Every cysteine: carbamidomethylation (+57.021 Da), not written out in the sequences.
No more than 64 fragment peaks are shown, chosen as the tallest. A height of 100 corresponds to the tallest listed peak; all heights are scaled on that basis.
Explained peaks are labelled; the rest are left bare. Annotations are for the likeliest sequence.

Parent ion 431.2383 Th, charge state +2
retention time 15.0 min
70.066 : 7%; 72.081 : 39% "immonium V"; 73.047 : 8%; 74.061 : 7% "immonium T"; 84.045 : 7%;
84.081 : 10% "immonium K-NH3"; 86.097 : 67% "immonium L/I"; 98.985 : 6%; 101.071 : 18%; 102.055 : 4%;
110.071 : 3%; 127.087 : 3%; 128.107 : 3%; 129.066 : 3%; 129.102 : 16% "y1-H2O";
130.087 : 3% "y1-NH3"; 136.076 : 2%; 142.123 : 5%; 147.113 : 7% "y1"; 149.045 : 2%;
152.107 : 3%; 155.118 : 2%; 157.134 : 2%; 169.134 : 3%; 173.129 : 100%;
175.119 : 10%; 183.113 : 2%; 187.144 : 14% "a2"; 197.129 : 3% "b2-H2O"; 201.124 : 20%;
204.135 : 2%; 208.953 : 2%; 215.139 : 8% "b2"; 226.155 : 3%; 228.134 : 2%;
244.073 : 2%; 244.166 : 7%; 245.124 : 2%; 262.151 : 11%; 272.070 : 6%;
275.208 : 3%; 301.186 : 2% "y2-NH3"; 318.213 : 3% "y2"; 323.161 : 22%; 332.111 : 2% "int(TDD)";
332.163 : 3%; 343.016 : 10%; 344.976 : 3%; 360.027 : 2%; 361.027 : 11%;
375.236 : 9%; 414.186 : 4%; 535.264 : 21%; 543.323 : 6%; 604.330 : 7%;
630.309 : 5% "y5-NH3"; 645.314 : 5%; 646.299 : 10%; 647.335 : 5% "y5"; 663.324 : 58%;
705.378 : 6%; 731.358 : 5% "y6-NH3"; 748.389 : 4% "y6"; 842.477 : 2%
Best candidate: LTDDVK(carb)K [uncertain]
Precursor neutral mass: 860.462 Da

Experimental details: Organism: Homo sapiens. Experimental condition: treatment: bait: biotinylated LINC00955 RNA probe. Proteins were proteolysed with trypsin. Instrument = Q Exactive HF; fragmentation = HCD.